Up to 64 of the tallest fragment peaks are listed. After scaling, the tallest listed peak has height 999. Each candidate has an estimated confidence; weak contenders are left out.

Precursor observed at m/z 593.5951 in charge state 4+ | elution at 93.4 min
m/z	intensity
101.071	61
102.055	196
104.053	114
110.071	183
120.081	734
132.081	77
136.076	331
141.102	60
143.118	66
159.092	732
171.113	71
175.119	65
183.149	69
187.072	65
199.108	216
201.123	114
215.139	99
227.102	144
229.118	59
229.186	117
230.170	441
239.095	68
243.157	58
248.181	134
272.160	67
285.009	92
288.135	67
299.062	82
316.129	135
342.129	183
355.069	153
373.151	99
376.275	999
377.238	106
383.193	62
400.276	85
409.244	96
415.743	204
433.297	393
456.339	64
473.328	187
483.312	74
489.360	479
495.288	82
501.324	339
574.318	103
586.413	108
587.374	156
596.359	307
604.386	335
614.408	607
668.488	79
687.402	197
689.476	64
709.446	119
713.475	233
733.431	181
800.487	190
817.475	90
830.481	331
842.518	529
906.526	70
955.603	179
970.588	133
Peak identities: y1 = 376.275 | y2 = 489.360 | y3 = 604.386 | y4 = 733.431 | y5 = 830.481 | y5²⁺ = 415.743 | b2 = 400.276 | b3 = 501.324 | b4 = 614.408 | b5 = 713.475 | b6 = 842.518 | b7 = 955.603 | b3-H2O = 483.312 | a3 = 473.328 | a4 = 586.413 | internal GL-CO = 143.118 | internal GL = 171.113 | internal EG = 187.072 | internal TP = 199.108 | internal VE-CO = 201.123 | internal LT = 215.139 | internal PE = 227.102 | internal VE = 229.118 | internal GLT = 272.160 | internal WE-CO = 288.135 | internal WE = 316.129 | internal PED = 342.129 | internal WEG = 373.151 | imm E = 102.055 | imm W = 159.092 | intact tag = 230.170
Putative peptide: [TMT6plex]-GLTLVEIWEGLTPEDIK[TMT6plex] (confident, 99%)
Modified residues: a TMT 6/10/11-plex tag on the N-terminus and a TMT 6/10/11-plex tag on K17
Elemental formula: C104[13C]8H181N21[15N]2O32
Calculated mass: 2370.3452 Da
Precursor error: +2.6 ppm
Intensity explained: 62%
Backbone bonds with an ion: 11 of 16
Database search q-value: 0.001
Protein match: Succinyl-CoA:3-ketoacid-coenzyme A transferase (OXCT2, A0A669F8K0)
Organism: Oreochromis niloticus
Neutral mass: 2370.351 Da
Residues the ladder does not order: G1-L2, W8-T12

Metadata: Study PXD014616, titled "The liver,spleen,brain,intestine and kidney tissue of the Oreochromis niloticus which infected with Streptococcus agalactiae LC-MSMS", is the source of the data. The analysed material came from Oreochromis niloticus niloticus. Enzymatic digestion was performed using trypsin. Spectra were acquired by HCD fragmentation; the instrument was Q Exactive.